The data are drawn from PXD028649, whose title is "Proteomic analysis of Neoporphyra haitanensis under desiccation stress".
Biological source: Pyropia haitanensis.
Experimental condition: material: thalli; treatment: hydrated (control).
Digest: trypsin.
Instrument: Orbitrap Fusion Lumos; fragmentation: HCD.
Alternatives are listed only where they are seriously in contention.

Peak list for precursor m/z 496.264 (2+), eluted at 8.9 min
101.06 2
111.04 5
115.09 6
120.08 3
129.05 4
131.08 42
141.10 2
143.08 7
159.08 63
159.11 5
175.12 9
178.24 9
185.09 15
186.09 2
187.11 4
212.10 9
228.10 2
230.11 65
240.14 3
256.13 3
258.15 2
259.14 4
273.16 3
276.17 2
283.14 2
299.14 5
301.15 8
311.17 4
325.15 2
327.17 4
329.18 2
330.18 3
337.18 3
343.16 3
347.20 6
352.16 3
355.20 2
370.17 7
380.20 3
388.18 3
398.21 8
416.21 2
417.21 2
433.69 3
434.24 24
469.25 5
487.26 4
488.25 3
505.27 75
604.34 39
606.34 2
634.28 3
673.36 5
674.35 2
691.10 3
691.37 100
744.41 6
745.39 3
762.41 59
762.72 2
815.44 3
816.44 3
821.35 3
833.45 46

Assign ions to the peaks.
175.12 -> y1 | 276.17 -> y2 | 347.20 -> y3 | 434.24 -> y4 | 505.27 -> y5 | 604.34 -> y6 | 691.37 -> y7 | 762.41 -> y8 | 833.45 -> y9 | 159.08 -> b2 | 230.11 -> b3 | 301.15 -> b4 | 388.18 -> b5 | 487.26 -> b6 | 259.14 -> y2-NH3 | 330.18 -> y3-NH3 | 417.21 -> y4-NH3 | 488.25 -> y5-NH3 | 673.36 -> y7-H2O | 674.35 -> y7-NH3 | 337.18 -> y7-H2O++ | 744.41 -> y8-H2O | 745.39 -> y8-NH3 | 815.44 -> y9-H2O | 212.10 -> b3-H2O | 283.14 -> b4-H2O | 370.17 -> b5-H2O | 469.25 -> b6-H2O | 131.08 -> a2 | 273.16 -> a4 | 115.09 -> int. AA-CO | 143.08 -> int. AA | 187.11 -> int. SV | 240.14 -> int. ASV-H2O | 258.15 -> int. ASV | 816.44 -> y9-H2O iso1

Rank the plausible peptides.
- SAAASVASATR (prob. 99%)

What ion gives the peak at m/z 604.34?
What appears at m/z 604.34 is y6, namely the last 6 residues (VASATR), charge 1+.

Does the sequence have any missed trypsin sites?
Zero.

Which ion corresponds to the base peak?
The peak at m/z 691.37 belongs to y7, i.e. the last 7 residues (SVASATR), charge 1+.

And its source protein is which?
Uncharacterized protein (I4F81_005322, A0ACC3BXU6, Pyropia yezoensis), residues 39 to 49.